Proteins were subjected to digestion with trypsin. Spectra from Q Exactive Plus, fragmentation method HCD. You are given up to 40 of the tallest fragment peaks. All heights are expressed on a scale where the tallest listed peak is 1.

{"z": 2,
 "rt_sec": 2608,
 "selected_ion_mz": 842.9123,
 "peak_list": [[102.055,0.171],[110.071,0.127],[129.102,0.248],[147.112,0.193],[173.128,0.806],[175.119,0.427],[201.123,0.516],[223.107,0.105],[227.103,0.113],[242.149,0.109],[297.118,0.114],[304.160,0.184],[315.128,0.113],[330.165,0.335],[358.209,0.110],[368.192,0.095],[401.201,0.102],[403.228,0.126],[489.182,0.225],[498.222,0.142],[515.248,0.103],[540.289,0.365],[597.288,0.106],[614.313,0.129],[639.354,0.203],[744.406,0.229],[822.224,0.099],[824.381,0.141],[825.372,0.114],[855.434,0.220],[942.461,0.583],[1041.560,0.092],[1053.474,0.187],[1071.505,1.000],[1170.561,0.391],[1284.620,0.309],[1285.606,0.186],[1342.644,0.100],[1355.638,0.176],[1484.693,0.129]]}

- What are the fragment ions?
  - imm E, 102.06
- imm H, 110.07
- a2, 173.13
- y1, 175.12
- b2, 201.12
- EAN-H2O internal, 297.12
- y2, 304.16
- EAN internal, 315.13
- b3, 330.17
- b4, 401.20
- y3, 403.23
- b5-NH3, 498.22
- b5, 515.25
- y4, 540.29
- b6-NH3, 597.29
- b6, 614.31
- y5, 639.35
- y7, 855.43
- y8, 942.46
- y9, 1071.51
- y10, 1170.56
- y11, 1284.62
- y12, 1355.64
- y13, 1484.69

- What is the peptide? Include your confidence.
  SIEANVESSEVHVER
How sure: 0.99